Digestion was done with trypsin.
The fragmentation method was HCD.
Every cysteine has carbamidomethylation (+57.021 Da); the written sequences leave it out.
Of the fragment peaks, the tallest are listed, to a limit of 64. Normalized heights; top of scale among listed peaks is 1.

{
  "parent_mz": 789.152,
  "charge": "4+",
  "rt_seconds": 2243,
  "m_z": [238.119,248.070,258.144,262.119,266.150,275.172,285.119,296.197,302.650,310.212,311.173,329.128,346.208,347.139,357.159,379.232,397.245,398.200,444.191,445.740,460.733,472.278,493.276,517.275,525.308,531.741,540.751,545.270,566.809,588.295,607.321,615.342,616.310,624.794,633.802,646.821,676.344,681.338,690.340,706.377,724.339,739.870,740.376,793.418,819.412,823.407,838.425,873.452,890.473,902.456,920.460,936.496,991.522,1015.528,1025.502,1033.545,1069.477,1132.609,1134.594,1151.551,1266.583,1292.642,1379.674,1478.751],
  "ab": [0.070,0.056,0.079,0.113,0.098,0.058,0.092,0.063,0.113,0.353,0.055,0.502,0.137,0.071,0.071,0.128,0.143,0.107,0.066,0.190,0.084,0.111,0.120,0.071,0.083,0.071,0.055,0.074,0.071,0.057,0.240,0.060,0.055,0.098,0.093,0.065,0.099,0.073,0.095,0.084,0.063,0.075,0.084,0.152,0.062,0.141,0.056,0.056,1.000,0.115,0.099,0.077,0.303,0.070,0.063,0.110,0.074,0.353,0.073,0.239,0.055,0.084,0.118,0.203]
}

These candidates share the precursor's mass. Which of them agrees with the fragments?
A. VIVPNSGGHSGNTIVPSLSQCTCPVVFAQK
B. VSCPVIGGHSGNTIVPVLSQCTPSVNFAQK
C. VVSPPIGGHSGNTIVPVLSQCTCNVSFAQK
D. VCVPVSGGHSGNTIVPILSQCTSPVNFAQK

Pick B, VSCPVIGGHSGNTIVPVLSQCTPSVNFAQK. Matched b and y ions per candidate: 3 for A, 19 for B, 4 for C and 10 for D.

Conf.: confident, 99%
Annotated peaks: {"248.070": "int(SC)", "258.144": "y2-NH3", "262.119": "int(NF)", "275.172": "y2", "296.197": "int(VPV)", "310.212": "int(PVI)", "329.128": "b3-H2O", "346.208": "y3", "347.139": "b3", "357.159": "int(CPV)", "397.245": "int(PVLS)", "398.200": "int(PSVN)", "444.191": "b4", "445.740": "y8^2", "493.276": "y4", "545.270": "int(PSVNF)", "607.321": "y5", "616.310": "int(PSVNFA)", "624.794": "b13-H2O^2", "633.802": "b13^2", "681.338": "b14-H2O^2", "690.340": "b14^2", "739.870": "b15^2", "740.376": "b15^2 M+1", "793.418": "y7", "838.425": "y15^2", "873.452": "y8-NH3", "890.473": "y8", "936.496": "y27^3", "991.522": "y9", "1151.551": "y10", "1266.583": "b13", "1379.674": "b14", "1478.751": "b15"}